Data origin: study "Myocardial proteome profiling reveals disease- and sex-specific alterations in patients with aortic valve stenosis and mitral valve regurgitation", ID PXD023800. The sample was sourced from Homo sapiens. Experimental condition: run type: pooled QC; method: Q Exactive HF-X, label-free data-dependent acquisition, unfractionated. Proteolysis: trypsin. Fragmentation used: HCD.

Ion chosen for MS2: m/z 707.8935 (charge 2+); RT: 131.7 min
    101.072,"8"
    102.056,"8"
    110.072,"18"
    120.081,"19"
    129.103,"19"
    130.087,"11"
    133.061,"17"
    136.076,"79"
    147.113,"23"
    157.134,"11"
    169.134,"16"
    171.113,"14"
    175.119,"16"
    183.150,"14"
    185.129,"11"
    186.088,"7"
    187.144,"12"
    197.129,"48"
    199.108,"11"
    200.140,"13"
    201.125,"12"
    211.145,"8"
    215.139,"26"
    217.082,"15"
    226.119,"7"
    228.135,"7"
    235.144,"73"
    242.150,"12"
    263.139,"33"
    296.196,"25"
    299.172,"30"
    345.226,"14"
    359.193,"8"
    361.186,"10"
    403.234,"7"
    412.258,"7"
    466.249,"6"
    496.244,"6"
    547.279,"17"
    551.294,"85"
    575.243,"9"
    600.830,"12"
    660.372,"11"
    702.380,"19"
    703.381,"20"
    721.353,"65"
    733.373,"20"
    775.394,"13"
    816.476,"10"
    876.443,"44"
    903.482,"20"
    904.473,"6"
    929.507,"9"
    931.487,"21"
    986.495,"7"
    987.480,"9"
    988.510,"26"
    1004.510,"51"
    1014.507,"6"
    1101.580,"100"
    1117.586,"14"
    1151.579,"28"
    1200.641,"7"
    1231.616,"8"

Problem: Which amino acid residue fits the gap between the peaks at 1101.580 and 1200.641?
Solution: The two peaks differ by 99.061; this matches valine (V), residue mass 99.068.

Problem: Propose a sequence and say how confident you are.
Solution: LTVPTGLSVTSPDK
Certainty: 0.99

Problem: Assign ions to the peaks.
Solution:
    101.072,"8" n/a
    102.056,"8" n/a
    110.072,"18" n/a
    120.081,"19" n/a
    129.103,"19" y1-H2O
    130.087,"11" y1-NH3
    133.061,"17" n/a
    136.076,"79" n/a
    147.113,"23" y1
    157.134,"11" n/a
    169.134,"16" n/a
    171.113,"14" n/a
    175.119,"16" n/a
    183.150,"14" n/a
    185.129,"11" n/a
    186.088,"7" n/a
    187.144,"12" a2
    197.129,"48" b2-H2O
    199.108,"11" n/a
    200.140,"13" n/a
    201.125,"12" n/a
    211.145,"8" n/a
    215.139,"26" b2
    217.082,"15" n/a
    226.119,"7" n/a
    228.135,"7" n/a
    235.144,"73" n/a
    242.150,"12" n/a
    263.139,"33" n/a
    296.196,"25" b3-H2O
    299.172,"30" n/a
    345.226,"14" n/a
    359.193,"8" y3
    361.186,"10" n/a
    403.234,"7" n/a
    412.258,"7" n/a
    466.249,"6" n/a
    496.244,"6" n/a
    547.279,"17" y5
    551.294,"85" y11++
    575.243,"9" n/a
    600.830,"12" y12++
    660.372,"11" n/a
    702.380,"19" n/a
    703.381,"20" n/a
    721.353,"65" n/a
    733.373,"20" y7
    775.394,"13" n/a
    816.476,"10" n/a
    876.443,"44" n/a
    903.482,"20" y9
    904.473,"6" n/a
    929.507,"9" n/a
    931.487,"21" n/a
    986.495,"7" n/a
    987.480,"9" n/a
    988.510,"26" n/a
    1004.510,"51" n/a
    1014.507,"6" n/a
    1101.580,"100" y11
    1117.586,"14" n/a
    1151.579,"28" n/a
    1200.641,"7" y12
    1231.616,"8" n/a
Further peaks fit a co-eluting peptide: IANLQTDLSDGLR [z=2] - y1 at 175.119, b2 at 185.129, b3 at 299.172, y3 at 345.226, b4 at 412.258, y6 at 660.372, y7 at 775.394, y8 at 876.443, y10 at 1117.586